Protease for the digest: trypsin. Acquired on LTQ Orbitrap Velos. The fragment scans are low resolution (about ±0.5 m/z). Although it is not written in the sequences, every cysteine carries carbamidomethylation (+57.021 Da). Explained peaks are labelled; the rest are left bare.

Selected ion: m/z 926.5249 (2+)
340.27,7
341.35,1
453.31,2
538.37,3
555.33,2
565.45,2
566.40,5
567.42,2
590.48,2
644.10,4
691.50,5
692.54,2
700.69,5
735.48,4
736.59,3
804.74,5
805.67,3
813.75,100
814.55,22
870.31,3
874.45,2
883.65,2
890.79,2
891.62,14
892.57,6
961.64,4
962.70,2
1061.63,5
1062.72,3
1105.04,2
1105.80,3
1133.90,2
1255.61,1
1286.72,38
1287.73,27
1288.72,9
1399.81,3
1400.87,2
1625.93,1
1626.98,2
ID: none found